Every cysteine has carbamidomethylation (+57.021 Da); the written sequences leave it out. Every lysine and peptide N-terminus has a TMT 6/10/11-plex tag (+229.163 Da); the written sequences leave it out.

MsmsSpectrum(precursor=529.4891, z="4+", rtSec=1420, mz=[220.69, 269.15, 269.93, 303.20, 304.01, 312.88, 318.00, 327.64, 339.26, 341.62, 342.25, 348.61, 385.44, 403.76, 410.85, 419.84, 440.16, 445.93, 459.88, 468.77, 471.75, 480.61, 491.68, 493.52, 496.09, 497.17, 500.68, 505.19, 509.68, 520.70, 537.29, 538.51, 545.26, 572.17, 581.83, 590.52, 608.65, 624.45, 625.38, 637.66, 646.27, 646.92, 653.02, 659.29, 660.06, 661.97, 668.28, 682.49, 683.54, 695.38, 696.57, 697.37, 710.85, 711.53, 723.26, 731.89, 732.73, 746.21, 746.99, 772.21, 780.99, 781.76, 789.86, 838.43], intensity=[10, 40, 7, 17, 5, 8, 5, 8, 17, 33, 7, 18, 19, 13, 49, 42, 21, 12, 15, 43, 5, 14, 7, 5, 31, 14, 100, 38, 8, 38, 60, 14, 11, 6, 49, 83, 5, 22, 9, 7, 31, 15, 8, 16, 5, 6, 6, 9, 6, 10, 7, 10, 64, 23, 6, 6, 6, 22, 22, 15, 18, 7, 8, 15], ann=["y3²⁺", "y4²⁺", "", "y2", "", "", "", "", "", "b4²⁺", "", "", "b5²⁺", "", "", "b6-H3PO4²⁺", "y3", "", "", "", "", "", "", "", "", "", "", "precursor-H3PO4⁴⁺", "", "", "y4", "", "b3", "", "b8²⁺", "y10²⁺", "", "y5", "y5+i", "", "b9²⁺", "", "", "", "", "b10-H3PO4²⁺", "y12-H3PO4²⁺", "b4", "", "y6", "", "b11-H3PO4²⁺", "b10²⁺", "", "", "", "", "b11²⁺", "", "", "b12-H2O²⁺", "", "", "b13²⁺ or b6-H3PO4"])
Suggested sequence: VSEHSS(+79.97)PEEEASPHQR (90%); else VSEHS(+79.97)SPEEEASPHQR (10%)
Localization is not certain.
Mods: phosphorylation on S6; Formula: C81[13C]4H133N25[15N]O35P; Calculated mass: 2113.9269 Da; Intensity explained: 51%; Backbone bonds with an ion: 11 of 15; Taxon: Mus musculus; Order taken from the database: V1-E3, P7-E8, Q15-R16

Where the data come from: The biological source of the sample is Mus musculus. Digestion: trypsin. The spectra come from Orbitrap Fusion, and fragmentation was by CID. Expect fragment mass errors of up to 0.5 m/z.